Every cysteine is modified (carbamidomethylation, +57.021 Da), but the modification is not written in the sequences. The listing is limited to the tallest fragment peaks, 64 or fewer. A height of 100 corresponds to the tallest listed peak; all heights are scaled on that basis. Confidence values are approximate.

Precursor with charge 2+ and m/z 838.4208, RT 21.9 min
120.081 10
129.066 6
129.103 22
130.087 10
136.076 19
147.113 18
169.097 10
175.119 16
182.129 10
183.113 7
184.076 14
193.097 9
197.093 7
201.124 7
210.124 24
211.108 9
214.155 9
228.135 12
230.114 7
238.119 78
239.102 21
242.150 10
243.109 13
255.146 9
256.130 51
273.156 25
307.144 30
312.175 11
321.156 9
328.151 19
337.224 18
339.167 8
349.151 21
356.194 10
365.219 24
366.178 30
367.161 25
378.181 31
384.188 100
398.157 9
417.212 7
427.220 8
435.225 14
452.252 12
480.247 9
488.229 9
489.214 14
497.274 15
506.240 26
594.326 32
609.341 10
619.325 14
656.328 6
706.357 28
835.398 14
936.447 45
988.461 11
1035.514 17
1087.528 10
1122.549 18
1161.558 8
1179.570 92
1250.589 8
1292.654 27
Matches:
1. [+42.0106]-VNQIGSVTESIQACK | 30%
2. [+42.0106]-VNQIGSVTESLQACK | 30%
3. anything else | 40%
Observed mass: 1674.827 Da
What each peak is for the leading candidate:
- b3, 384.188
- y11, 1179.570
- b2-H2O, 238.119
- b2, 256.130
- y8, 936.447
- y3, 378.181
- b3-H2O, 366.178
- y2, 307.144
- y6, 706.357
- y12, 1292.654
- y4, 506.240
- b3-NH3, 367.161
- y1-H2O, 129.103
- b2-NH3, 239.102
- y1, 147.113
- y10, 1122.549
- y9, 1035.514
- b4, 497.274
- y4-NH3, 489.214
- y5, 619.325
- y7, 835.398
- int. NQ, 243.109
- a2, 228.135
- y1-NH3, 130.087
- a3, 356.194
- int. QI, 242.150
- int. QI-CO, 214.155
- y4-H2O, 488.229
- b4-NH3, 480.247
- y11-H2O, 1161.558
- int. VT-H2O, 183.113
- int. VT, 201.124

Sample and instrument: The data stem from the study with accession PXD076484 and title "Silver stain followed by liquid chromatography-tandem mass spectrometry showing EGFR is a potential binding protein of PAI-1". The sample analysed here came from Homo sapiens. The enzyme used for digestion was trypsin. Recorded with HCD fragmentation (instrument: Q Exactive Plus).